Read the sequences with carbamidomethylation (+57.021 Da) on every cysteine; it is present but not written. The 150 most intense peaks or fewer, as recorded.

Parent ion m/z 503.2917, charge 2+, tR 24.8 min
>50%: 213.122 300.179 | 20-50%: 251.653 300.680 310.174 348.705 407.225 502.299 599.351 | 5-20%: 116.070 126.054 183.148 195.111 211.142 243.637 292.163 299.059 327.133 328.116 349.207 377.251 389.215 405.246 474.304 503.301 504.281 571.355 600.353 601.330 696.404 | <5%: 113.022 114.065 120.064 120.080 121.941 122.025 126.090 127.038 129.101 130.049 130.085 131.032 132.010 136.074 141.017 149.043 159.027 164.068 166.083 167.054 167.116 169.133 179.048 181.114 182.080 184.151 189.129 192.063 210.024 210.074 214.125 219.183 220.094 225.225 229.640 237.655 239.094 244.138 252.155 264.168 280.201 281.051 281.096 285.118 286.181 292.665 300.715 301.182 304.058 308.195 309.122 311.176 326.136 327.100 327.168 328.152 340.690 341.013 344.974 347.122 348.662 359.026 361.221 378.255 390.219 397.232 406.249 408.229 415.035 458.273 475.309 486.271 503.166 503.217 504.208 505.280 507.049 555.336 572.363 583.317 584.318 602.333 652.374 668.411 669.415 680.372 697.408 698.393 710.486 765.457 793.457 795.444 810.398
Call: PIPPPPPPPP
Estimated confidence: leaning, 65%
Competing matches: PLPPPPPPPP [doubtful, 30%]
Precursor neutral mass: 1004.569 Da
Fragment ions under the best match: 116.070 [y1], 183.148 [a2], 184.151 [a2 iso1], 195.111 [y2-H2O], 211.142 [b2], 213.122 [y2], 214.125 [y2 iso1], 280.201 [a3], 292.163 [y3-H2O], 308.195 [b3], 310.174 [y3], 311.176 [y3 iso1], 377.251 [a4], 378.255 [a4 iso1], 389.215 [y4-H2O], 390.219 [y4-H2O iso1], 405.246 [b4], 406.249 [b4 iso1], 407.225 [y4], 408.229 [y4 iso1], 486.271 [internal PPPPP], 571.355 [a6], 572.363 [a6 iso1], 583.317 [internal PPPPPP], 584.318 [internal PPPPPP iso1], 599.351 [b6], 600.353 [b6 iso1], 601.330 [y6], 602.333 [y6 iso1], 668.411 [a7], 669.415 [a7 iso1], 696.404 [b7], 697.408 [b7 iso1], 765.457 [a8], 793.457 [b8]

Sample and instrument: Species sampled: Homo sapiens. These are HCD spectra.